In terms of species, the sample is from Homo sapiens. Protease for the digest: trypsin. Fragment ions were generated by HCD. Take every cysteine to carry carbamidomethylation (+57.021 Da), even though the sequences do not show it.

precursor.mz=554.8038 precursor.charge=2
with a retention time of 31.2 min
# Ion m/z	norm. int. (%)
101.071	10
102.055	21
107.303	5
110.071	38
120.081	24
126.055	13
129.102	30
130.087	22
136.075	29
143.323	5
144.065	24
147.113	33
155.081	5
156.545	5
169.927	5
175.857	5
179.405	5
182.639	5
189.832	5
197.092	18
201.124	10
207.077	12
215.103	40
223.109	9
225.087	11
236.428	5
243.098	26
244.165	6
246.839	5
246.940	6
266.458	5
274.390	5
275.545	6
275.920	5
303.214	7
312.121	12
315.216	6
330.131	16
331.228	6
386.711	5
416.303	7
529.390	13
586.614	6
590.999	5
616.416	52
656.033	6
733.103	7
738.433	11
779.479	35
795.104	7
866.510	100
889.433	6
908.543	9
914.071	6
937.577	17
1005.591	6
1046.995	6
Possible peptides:
1. [Acetyl]-EASYSLIRK (99%)
Mods: acetylation on the N-terminus; Molecular formula: C49H81N13O16; Bond coverage: 7 of 8; Taxon: Homo sapiens
Fragment annotation:
866.51	y7
616.42	y5
215.10	a2
779.48	y6
147.11	y1
129.10	y1-H2O
136.08	Imm-Y
243.10	b2
144.07	a1
130.09	y1-NH3
102.06	Imm-E
330.13	b3
529.39	y4
312.12	b3-H2O
225.09	b2-H2O
201.12	internal SL
303.21	y2
416.30	y3